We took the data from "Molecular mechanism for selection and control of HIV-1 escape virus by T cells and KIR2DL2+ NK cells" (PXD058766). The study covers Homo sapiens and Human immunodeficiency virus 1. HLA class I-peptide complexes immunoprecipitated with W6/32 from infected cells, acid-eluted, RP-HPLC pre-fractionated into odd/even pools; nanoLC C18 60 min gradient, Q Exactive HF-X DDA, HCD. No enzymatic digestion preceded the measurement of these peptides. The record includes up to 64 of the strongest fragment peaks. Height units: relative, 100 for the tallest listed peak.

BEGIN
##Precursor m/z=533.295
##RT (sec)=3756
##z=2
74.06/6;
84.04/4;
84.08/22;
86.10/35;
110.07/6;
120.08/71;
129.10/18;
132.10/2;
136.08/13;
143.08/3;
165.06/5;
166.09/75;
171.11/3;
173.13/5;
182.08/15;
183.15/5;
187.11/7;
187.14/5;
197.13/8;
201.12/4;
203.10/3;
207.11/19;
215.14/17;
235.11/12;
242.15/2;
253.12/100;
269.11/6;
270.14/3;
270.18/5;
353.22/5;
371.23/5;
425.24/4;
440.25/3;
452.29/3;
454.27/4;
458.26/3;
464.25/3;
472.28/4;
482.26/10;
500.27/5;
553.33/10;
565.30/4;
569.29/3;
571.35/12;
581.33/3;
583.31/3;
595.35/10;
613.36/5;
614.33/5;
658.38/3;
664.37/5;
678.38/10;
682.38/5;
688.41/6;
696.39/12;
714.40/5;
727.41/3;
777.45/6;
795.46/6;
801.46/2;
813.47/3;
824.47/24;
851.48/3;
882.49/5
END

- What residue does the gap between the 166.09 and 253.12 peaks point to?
  The spacing comes out at 87.03. That corresponds to serine (S), residue mass 87.03.

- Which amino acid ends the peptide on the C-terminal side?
  Phenylalanine (F)

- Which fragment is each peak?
  166.09 -> y1 +F | 253.12 -> y2 +S | 371.23 -> b3 +EIK | 500.27 -> b4 +E | 613.36 -> b5 +I | 714.40 -> b6 +T | 813.47 -> b7 +V | 235.11 -> y2-H2O | 353.22 -> b3-H2O | 482.26 -> b4-H2O | 595.35 -> b5-H2O | 696.39 -> b6-H2O | 795.46 -> b7-H2O | 882.49 -> b8-H2O | 215.14 -> a2 | 472.28 -> a4 | 173.13 -> TV-CO internal | 187.11 -> VS internal | 201.12 -> TV internal | 74.06 -> imm. T | 84.04 -> imm. E-H2O | 84.08 -> imm. K-NH3 | 86.10 -> imm. L/I | 120.08 -> imm. F

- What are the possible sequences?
  EIKEITVSF (99%)

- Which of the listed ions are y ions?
  y1 and y2.

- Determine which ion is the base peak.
  mz=253.12; ion=y2; description=the last 2 residues (SF), charge 1+

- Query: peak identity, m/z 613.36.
  The annotation at m/z 613.36 is b5, which stands for the first 5 residues (EIKEI), charge 1+.